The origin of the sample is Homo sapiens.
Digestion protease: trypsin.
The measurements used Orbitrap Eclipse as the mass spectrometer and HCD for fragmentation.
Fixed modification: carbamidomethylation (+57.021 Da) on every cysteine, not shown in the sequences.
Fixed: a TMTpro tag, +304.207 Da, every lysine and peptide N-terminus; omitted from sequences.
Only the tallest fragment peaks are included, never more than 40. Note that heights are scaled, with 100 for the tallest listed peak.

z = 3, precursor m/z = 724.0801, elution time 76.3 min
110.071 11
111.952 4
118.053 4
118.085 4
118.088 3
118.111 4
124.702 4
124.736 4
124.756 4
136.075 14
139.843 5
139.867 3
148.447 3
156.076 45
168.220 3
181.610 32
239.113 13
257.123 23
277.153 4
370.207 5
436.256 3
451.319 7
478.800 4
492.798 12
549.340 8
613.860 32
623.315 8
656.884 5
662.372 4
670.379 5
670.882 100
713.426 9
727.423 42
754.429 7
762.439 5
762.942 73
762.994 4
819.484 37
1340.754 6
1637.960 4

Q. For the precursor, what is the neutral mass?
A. 2169.218 Da, the result of (m/z minus 1.00728) times 3.

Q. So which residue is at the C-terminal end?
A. That is histidine (H).

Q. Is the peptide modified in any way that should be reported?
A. No modifications to list.

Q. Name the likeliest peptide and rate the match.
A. RPNQALLENIALYLTH
Estimated probability: 99%

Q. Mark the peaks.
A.
y1 156.076
y2 257.123
y3 370.207
b5++ 436.256
b6++ 492.798
b7++ 549.340
b8++ 613.860
b9 1340.754
b9++ 670.882
b10++ 727.423
b11++ 762.942
b12 1637.960
b12++ 819.484
y2-H2O 239.113
b9-NH3++ 662.372
b11-NH3++ 754.429
internal-LY 277.153
imm. H 110.071
imm. Y 136.075

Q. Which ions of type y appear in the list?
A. y1, y2 and y3.

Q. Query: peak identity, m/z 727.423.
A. Assignment for m/z 727.423: b10++, i.e. the first 10 residues (RPNQALLENI), charge 2+.

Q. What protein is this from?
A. Cysteine--tRNA ligase, cytoplasmic (CARS1, P49589), residues 538 to 553.

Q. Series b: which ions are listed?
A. b5, b6, b7, b8, b9, b10, b11 and b12.